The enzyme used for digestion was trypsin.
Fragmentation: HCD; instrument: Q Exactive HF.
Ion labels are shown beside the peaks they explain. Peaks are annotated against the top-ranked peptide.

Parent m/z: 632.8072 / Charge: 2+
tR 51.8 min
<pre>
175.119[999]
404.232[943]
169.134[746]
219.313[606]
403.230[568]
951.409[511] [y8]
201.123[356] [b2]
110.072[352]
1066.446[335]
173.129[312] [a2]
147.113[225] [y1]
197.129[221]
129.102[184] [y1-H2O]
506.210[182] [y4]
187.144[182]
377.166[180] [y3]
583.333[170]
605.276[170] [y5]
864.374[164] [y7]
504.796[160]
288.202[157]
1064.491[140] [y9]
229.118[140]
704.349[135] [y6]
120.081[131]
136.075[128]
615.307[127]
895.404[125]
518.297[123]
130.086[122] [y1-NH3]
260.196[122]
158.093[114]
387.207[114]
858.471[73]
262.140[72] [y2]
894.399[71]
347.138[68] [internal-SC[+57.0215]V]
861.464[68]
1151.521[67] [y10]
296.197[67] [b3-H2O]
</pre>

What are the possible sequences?
LSISC[+57.0215]VVEDDK
Match probability: 99%

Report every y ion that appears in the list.
y1, y2, y3, y4, y5, y6, y7, y8, y9 and y10.

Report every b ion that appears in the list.
b2.

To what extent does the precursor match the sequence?
Calculated m/z 632.8081 implies an error of -1.4 ppm.